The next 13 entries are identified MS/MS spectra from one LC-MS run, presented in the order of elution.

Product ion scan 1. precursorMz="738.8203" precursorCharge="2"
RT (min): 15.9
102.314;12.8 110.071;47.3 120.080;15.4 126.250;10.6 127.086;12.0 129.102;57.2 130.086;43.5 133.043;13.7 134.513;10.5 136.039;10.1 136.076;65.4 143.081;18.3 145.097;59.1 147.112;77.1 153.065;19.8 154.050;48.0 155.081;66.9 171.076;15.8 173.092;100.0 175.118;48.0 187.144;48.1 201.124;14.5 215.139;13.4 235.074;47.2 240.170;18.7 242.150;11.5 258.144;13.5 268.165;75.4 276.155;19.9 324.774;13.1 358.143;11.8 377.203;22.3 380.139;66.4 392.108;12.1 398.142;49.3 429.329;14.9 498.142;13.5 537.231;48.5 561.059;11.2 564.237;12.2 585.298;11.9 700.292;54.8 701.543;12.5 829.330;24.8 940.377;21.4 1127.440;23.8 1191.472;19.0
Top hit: ATISM(ox)QEYC(cam)TEK
ID confidence: 99%
Chemical formula: C60H97N15O24S2; Neutral mass: 1475.626 Da; Residues whose order the peaks leave open: A1-T2, S4-Q6
Annotation: y1 (147.11), y2 (276.16), y3 (377.20), y4 (537.23), y5 (700.29), y6 (829.33), y9 (1191.47), b2 (173.09), y1-18 (129.10), y1-17 (130.09), y2-18 (258.14), y7-17 (940.38), b2-18 (155.08), b3-18 (268.17), a2 (145.10), int(TI-28) (187.14), int(IS) (201.12), int(TI) (215.14), int(SM(ox)) (235.07), immonium C(cam) (133.04), immonium Y (136.08)

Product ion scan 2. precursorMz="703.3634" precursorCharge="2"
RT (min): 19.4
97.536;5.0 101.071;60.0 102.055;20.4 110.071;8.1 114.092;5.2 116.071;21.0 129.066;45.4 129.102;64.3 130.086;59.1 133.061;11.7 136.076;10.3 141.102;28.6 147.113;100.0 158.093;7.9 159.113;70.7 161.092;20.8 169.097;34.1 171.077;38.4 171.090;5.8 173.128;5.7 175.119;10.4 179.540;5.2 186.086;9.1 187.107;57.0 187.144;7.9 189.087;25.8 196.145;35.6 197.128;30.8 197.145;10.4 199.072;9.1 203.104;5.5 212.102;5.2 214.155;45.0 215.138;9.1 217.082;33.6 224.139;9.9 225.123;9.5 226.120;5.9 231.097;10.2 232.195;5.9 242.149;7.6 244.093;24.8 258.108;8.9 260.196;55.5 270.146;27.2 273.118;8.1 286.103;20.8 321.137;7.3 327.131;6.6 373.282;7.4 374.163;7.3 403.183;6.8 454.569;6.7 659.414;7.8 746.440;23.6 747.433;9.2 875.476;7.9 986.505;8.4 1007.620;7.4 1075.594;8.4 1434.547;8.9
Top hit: VSTDQESGQTILK
ID confidence: 95%
Chemical formula: C58H100N16O24; Neutral mass: 1404.712 Da; Residues whose order the peaks leave open: V1-S2, T3-D4, G8-T10
Annotation: y1 (147.11), y2 (260.20), y3 (373.28), y6 (659.41), y7 (746.44), y8 (875.48), b2 (187.11), b4 (403.18), y1-18 (129.10), y1-17 (130.09), y9-17 (986.51), b2-18 (169.10), b3-18 (270.15), a2 (159.11), int(SGQ) (273.12), immonium Q (101.07), immonium E (102.06)

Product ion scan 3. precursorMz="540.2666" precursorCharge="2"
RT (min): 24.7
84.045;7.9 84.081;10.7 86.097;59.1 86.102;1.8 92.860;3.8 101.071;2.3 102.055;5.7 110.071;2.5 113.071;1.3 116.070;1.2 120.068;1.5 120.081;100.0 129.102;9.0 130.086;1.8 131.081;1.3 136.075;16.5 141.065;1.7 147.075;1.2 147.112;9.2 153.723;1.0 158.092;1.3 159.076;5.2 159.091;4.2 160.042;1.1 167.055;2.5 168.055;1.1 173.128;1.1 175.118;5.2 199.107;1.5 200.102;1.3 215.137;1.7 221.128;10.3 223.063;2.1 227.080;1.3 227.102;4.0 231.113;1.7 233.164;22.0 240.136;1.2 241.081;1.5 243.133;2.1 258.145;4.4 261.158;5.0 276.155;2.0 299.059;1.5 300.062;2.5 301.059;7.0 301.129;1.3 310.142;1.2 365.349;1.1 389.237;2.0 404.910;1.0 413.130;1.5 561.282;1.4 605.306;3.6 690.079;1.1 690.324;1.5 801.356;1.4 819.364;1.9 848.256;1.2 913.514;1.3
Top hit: FLEEGDIEK
ID confidence: 99%
Chemical formula: C48H74N10O18; Neutral mass: 1078.519 Da; Residues whose order the peaks leave open: F1-L2, G5-D6
Annotation: y1 (147.11), y2 (276.16), y3 (389.24), y5 (561.28), y6 (690.32), y7 (819.36), b2 (261.16), y1-18 (129.10), y1-17 (130.09), y2-18 (258.15), y7-18 (801.36), a2 (233.16), int(LE-28) (215.14), int(LE) (243.13), immonium E-18 (84.05), immonium K-17 (84.08), immonium L/I (86.10), immonium E (102.06), immonium F (120.08)

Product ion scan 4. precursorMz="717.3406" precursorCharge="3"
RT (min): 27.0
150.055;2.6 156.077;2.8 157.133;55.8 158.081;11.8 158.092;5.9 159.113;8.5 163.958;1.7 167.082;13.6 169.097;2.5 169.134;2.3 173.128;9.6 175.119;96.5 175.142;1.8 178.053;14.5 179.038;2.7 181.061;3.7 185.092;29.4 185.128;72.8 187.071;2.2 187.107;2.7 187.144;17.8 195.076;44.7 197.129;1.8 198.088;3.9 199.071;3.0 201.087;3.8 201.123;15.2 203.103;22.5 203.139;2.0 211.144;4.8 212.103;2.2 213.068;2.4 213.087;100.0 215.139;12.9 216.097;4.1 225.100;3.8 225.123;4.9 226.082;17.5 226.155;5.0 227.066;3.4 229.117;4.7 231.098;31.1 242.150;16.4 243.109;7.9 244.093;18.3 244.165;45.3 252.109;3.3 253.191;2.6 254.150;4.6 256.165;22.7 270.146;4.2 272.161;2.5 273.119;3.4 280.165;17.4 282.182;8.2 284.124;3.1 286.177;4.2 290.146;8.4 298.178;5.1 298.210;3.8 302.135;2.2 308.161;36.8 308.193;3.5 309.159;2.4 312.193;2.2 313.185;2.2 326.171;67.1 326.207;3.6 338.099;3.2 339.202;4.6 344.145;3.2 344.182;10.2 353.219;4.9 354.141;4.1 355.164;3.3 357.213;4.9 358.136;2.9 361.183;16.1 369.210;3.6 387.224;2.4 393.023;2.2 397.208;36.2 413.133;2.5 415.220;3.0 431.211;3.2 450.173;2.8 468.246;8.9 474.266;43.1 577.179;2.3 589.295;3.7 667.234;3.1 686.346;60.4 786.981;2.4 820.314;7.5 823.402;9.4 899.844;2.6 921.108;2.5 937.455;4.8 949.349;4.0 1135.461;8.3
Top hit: ETLAALQNENENHPDLADR
ID confidence: 99%
Chemical formula: C88H140N28O35; Neutral mass: 2149.000 Da; Residues whose order the peaks leave open: E1-T2, A5-E11
Annotation: y1 (175.12), y2 (290.15), y3 (361.18), y4 (474.27), y5 (589.30), y6 (686.35), y7 (823.40), y8 (937.46), b2 (231.10), b3 (344.18), b4 (415.22), y1-17 (158.09), y2-17 (273.12), b2-18 (213.09), b3-18 (326.17), b4-18 (397.21), b5-18 (468.25), a2 (203.10), a4 (387.22), int(LA-28) (157.13), int(LA) (185.13), int(AD) (187.07), int(TL-28) (187.14), int(TL-18) (197.13), int(DL-28) (201.12), int(TL) (215.14), int(NE-28) (216.10), int(NE-18) (226.08), int(DL) (229.12), int(LQ) (242.15), int(QN) (243.11), int(NE) (244.09), int(NH) (252.11), int(LAA) (256.17), int(TLA) (286.18), int(ALQ) (313.19), int(TLAA) (357.21), int(NEN) (358.14)

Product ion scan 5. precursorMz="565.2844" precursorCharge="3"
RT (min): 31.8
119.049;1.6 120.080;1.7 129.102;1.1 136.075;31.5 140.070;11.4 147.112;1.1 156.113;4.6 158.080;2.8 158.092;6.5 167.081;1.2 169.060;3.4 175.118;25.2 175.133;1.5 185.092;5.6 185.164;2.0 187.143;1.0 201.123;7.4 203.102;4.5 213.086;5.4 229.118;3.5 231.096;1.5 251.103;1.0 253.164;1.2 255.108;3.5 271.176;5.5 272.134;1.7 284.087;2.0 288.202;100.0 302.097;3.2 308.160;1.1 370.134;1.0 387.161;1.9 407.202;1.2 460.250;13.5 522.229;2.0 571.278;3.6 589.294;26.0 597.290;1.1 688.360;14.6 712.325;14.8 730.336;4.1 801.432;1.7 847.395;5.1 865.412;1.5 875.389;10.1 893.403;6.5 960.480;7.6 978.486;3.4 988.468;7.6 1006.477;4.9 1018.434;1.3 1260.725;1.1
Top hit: ETIDRDYLVEGDLR
ID confidence: 99%
Chemical formula: C72H116N20O27; Neutral mass: 1692.831 Da; Residues whose order the peaks leave open: E1-T2, I3-R5, G11-D12
Annotation: y1 (175.12), y2 (288.20), y4 (460.25), y5 (589.29), y6 (688.36), y7 (801.43), b2 (231.10), b5^2+ (308.16), b6 (730.34), b7 (893.40), b8 (1006.48), y1-17 (158.09), y2-17 (271.18), y5-18 (571.28), b2-18 (213.09), b5-18 (597.29), b6-18 (712.33), b7-18 (875.39), b8-18 (988.47), a2 (203.10), a8 (978.49), int(ID-28) (201.12), int(ID) (229.12), int(DR) (272.13), int(EGD-18) (284.09), int(EGD) (302.10), int(DRD) (387.16), immonium Y (136.08)

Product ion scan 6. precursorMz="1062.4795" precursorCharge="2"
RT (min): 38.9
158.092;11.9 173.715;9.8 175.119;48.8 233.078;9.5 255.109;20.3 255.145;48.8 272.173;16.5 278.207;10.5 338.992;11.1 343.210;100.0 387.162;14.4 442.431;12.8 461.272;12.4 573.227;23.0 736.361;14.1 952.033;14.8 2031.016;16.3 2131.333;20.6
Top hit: DRDADLPETFVDYEDAPR
ID confidence: 90%
Chemical formula: C91H134N24O35; Neutral mass: 2122.944 Da; Residues whose order the peaks leave open: D1-D3, A4-D5, L6-D15
Annotation: y1 (175.12), y2 (272.17), y3 (343.21), b3 (387.16), b5 (573.23), y1-17 (158.09), y2-17 (255.15), b2-17 (255.11)

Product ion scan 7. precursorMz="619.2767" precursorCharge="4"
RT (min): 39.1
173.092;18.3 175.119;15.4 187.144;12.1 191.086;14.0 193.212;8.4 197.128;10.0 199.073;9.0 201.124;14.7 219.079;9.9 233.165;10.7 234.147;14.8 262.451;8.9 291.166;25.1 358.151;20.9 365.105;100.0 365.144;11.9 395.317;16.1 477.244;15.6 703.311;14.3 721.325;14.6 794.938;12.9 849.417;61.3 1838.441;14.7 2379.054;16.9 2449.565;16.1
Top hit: YGHYSLAAESMYDHPFQWGSK
ID confidence: 90%
Chemical formula: C114H152N28O33S; Neutral mass: 2473.078 Da; Residues whose order the peaks leave open: Y1-H3, Y4-L6, A7-H14, P15-Q17, S20-K21
Annotation: y2 (234.15), y3 (291.17), y4 (477.24), y7 (849.42), b3 (358.15), b6 (721.33), b6-18 (703.31)

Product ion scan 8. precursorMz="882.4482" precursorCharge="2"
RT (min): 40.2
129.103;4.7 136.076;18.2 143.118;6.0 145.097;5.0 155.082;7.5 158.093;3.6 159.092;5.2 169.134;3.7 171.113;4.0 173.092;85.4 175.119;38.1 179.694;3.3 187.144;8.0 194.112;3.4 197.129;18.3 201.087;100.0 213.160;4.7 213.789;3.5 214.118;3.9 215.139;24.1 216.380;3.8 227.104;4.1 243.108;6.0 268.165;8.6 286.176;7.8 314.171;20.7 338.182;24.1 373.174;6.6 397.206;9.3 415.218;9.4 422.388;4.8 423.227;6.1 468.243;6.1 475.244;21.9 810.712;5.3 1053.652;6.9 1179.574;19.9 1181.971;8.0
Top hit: AELTAVNQYWLHYR
ID confidence: 99%
Chemical formula: C82H118N22O22; Neutral mass: 1762.882 Da; Residues whose order the peaks leave open: A1-E2, A5-V6, N7-L11
Annotation: y1 (175.12), y2 (338.18), y3 (475.24), y8 (1179.57), b2 (201.09), b3 (314.17), b4 (415.22), y1-17 (158.09), b4-18 (397.21), b5-18 (468.24), a2 (173.09), a3 (286.18), int(AV-28) (143.12), int(AV) (171.11), int(LT-28) (187.14), int(LT-18) (197.13), int(VN) (214.12), int(LT) (215.14), int(NQ) (243.11), immonium Y (136.08), immonium W (159.09)

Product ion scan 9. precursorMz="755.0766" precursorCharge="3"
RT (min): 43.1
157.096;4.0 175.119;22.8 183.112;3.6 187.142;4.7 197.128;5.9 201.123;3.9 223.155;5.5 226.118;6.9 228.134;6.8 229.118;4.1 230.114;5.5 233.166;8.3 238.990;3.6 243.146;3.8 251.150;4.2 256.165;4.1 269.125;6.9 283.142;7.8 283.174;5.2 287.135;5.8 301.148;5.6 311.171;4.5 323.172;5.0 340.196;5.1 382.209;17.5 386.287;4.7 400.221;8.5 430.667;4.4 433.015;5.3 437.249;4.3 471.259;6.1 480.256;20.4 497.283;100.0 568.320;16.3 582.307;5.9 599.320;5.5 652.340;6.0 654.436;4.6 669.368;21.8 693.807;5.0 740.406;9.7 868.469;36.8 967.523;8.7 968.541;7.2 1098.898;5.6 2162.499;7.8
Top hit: AGGTLAGAAIGAASGAVVGAATAPPQR
ID confidence: 90%
Chemical formula: C96H163N31O32; Neutral mass: 2262.208 Da; Residues whose order the peaks leave open: A1-T4, G7-A8, A9-V17, G19-A20, P24-Q26
Annotation: y1 (175.12), y4 (497.28), y5 (568.32), y6 (669.37), y7 (740.41), y9 (868.47), y10 (967.52), b4 (287.14), b5 (400.22), b6 (471.26), b8 (599.32), y4-17 (480.26), b4-18 (269.13), b5-18 (382.21), b9-18 (652.34), int(VG) (157.10), int(PQ) (226.12), int(GAV) (228.13), int(AAS) (230.11), int(AAI) (256.17), int(PPQ) (323.17)

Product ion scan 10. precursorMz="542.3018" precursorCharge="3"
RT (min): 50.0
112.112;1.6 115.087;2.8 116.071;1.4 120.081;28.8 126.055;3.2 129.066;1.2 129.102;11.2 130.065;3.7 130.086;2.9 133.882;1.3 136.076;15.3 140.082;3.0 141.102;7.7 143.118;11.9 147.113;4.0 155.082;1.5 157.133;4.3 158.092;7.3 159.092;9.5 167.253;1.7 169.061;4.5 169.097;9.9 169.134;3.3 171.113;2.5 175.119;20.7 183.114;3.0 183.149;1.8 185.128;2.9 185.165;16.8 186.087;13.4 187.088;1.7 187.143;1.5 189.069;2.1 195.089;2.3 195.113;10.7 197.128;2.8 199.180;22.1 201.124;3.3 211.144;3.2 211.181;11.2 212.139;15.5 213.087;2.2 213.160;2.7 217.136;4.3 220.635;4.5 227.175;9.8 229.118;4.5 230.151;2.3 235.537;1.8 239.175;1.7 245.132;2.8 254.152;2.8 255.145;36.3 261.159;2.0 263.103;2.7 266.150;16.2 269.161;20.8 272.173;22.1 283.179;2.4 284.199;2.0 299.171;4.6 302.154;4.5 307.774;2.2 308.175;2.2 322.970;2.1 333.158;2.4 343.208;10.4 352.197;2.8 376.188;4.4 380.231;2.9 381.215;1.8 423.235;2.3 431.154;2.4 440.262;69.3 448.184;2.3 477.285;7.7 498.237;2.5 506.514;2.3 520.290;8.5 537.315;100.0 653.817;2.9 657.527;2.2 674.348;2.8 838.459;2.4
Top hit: LLGQFDLMGIPPAPR
ID confidence: 99%
Chemical formula: C75H121N19O19S; Neutral mass: 1623.884 Da; Residues whose order the peaks leave open: Q4-D6, M8-I10
Annotation: y1 (175.12), y2 (272.17), y3 (343.21), y4 (440.26), y4^2+ (220.64), y5 (537.32), y5^2+ (269.16), y8 (838.46), b2 (227.18), b3 (284.20), b6 (674.35), y1-17 (158.09), y2-17 (255.15), y4-17 (423.24), y5-17 (520.29), a2 (199.18), int(PA-28) (141.10), int(LG-28) (143.12), int(PA) (169.10), int(LG) (171.11), int(IP-28) (183.15), int(GQ) (186.09), int(MG) (189.07), int(PP) (195.11), int(DL-28) (201.12), int(IP) (211.14), int(LM-28) (217.14), int(DL) (229.12), int(LM) (245.13), int(FD) (263.10), int(PPA) (266.15), int(LGQ) (299.17), int(LMG) (302.15), int(GQF) (333.16), int(FDL) (376.19), int(GQFD) (448.18), immonium F (120.08)

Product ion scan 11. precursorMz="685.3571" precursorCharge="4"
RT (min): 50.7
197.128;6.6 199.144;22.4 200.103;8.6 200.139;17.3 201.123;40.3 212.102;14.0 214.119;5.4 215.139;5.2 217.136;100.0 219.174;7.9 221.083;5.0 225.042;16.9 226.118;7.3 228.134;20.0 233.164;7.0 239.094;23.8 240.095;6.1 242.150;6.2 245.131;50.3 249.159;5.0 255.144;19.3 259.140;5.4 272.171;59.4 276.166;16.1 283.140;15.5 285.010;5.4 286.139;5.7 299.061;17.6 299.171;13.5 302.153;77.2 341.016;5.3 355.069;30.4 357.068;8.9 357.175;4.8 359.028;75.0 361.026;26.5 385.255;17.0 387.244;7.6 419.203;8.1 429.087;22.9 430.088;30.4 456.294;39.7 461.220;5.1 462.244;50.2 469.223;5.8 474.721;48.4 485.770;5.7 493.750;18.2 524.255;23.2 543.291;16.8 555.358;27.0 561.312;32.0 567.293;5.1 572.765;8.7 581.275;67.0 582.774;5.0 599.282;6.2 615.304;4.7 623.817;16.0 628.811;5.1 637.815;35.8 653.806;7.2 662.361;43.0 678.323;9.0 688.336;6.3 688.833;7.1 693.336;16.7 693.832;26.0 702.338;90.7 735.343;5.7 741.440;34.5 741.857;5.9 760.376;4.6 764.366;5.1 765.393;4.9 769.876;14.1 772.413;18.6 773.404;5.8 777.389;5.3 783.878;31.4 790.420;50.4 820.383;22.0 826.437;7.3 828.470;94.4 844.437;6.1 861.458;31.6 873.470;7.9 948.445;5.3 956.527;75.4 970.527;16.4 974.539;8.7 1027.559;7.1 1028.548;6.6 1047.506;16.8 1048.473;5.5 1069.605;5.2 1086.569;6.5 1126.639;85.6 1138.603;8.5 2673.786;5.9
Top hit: VVPPGTGIC(cam)HQVNLEYLAQTVWTR
ID confidence: 90%
Chemical formula: C123H192N34O35S; Neutral mass: 2737.399 Da; Residues whose order the peaks leave open: P3-Y16, T23-R24
Annotation: y2 (276.17), y3 (462.24), y4 (561.31), y5 (662.36), y6 (790.42), y7 (861.46), y8 (974.54), b2 (199.14), y2-17 (259.14), y6-18 (772.41), y7-17 (844.44), y8-18 (956.53)

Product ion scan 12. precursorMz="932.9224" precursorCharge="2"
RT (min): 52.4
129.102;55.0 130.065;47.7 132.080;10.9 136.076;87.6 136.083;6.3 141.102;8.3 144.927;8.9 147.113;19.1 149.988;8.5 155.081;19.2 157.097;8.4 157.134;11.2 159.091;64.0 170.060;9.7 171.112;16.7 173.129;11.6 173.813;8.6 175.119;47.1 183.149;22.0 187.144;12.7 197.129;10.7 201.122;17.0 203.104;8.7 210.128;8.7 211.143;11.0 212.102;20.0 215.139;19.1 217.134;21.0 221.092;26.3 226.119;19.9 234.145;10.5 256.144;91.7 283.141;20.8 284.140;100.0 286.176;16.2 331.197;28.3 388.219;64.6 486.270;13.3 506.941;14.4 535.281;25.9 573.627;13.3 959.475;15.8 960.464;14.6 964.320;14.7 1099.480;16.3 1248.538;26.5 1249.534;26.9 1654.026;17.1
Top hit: YGIPWC(cam)EYNFFGPSK
ID confidence: 99%
Chemical formula: C90H117N19O23S; Neutral mass: 1863.830 Da; Residues whose order the peaks leave open: Y1-G2, I3-W5, C6-F11
Annotation: y1 (147.11), y2 (234.15), y3 (331.20), y4 (388.22), y10 (1248.54), b2 (221.09), y1-18 (129.10), immonium Y (136.08), immonium W (159.09), y10 isotope (1249.53)

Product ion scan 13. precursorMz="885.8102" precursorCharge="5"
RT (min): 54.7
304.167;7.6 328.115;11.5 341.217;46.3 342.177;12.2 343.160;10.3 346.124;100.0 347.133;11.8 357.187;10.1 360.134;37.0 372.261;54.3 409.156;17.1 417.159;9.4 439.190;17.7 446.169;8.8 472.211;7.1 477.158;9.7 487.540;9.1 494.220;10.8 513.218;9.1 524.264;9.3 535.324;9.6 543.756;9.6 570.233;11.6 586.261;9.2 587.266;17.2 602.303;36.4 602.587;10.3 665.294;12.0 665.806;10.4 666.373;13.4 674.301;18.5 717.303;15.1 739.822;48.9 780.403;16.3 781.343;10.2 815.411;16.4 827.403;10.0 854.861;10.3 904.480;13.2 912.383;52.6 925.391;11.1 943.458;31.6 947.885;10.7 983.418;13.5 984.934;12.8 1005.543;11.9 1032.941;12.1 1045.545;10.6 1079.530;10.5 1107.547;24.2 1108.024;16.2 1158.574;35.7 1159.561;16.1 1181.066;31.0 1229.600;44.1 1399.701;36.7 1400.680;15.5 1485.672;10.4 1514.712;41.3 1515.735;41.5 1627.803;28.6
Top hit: HFKEPTSC(cam)VSSSMTEDAAVFGGLNNMIDGLANTYNMYKPK
ID confidence: 99%
Chemical formula: C191H294N50O63S4; Neutral mass: 4424.015 Da; Residues whose order the peaks leave open: H1-S7, T14-E15, G21-M26, G29-L30, N32-T33, K38-K40
Annotation: y3 (372.26), y4 (535.32), y5 (666.37), y6 (780.40), y7 (943.46), y9 (1158.57), y10 (1229.60), y12 (1399.70), y13 (1514.71), y14 (1627.80), y20^2+ (1107.55), y21^2+ (1181.07), b7 (827.40), b8^2+ (494.22), b9^2+ (543.76), b10^2+ (587.27), b12^2+ (674.30), b13^2+ (739.82), b15^2+ (854.86), b16^2+ (912.38), b17^2+ (947.89), b18^2+ (983.42), b19^2+ (1032.94), b4-18 (524.26), b12-18^2+ (665.29), b14-18^2+ (781.34), int(VFG) (304.17), int(TED-18) (328.12), int(LNN) (342.18), int(TED) (346.12), int(NNM) (360.13), int(YNM) (409.16), int(TEDA) (417.16), int(PTSC(cam)) (446.17)

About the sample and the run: Microbial communities from a methane-fed bioreactor using selenate as the electron acceptor were studied to link community members to methane oxidation and selenate reduction. Metagenomes from biological replicates served as the protein database for metaproteomic detection of expressed proteins. Protease for the digest: trypsin. The measurements used Q Exactive Plus as the mass spectrometer and HCD for fragmentation.